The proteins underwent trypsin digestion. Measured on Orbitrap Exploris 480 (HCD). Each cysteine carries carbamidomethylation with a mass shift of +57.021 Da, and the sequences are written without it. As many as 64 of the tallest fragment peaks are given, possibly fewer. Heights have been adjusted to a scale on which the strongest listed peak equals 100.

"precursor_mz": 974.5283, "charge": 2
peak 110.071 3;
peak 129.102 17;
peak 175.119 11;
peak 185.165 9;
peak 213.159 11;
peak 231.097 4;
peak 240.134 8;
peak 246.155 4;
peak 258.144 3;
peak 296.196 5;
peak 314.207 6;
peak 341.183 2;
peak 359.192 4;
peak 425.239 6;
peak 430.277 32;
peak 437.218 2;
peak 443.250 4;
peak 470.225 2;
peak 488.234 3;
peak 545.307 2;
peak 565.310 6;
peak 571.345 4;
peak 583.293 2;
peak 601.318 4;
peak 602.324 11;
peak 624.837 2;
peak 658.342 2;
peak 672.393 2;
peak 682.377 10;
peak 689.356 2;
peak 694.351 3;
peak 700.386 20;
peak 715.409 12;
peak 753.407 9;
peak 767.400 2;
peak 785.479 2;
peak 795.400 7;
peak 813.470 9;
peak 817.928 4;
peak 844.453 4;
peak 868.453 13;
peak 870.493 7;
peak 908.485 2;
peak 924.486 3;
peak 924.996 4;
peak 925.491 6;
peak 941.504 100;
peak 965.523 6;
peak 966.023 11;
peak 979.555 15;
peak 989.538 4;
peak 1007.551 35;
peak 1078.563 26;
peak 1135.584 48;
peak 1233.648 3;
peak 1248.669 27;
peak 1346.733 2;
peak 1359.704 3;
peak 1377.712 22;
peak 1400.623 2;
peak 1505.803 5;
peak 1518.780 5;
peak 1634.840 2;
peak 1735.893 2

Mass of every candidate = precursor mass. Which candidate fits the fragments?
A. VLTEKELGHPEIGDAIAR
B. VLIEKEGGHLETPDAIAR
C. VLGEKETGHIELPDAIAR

Answer: A

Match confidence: high, 99%
Fragment assignments: 110.07 [imm. H], 175.12 [y1], 185.17 [a2], 213.16 [b2], 231.10 [int. TE], 240.13 [int. EK-H2O], 246.16 [y2], 258.14 [int. EK], 296.20 [b3-H2O], 314.21 [b3], 341.18 [int. TEK-H2O], 359.19 [int. TEK], 425.24 [b4-H2O], 430.28 [y4], 443.25 [b4], 488.23 [int. TEKE], 545.31 [y5], 571.35 [b5], 602.32 [y6], 624.84 [y12 2+], 672.39 [a6], 682.38 [b6-H2O], 689.36 [y13 2+], 700.39 [b6], 715.41 [y7], 753.41 [y14 2+], 785.48 [a7], 813.47 [b7], 817.93 [y15 2+], 844.45 [y8], 868.45 [y16 2+], 870.49 [b8], 924.49 [y9-NH3], 925.00 [y17 2+], 925.49 [y17 2+ M+1], 941.50 [y9], 965.52 [parent-H2O 2+], 966.02 [parent-NH3 2+], 979.56 [a9], 989.54 [b9-H2O], 1007.55 [b9], 1078.56 [y10], 1135.58 [y11], 1233.65 [b11], 1248.67 [y12], 1346.73 [b12], 1359.70 [y13-H2O], 1377.71 [y13], 1505.80 [y14], 1518.78 [b14], 1634.84 [y15], 1735.89 [y16]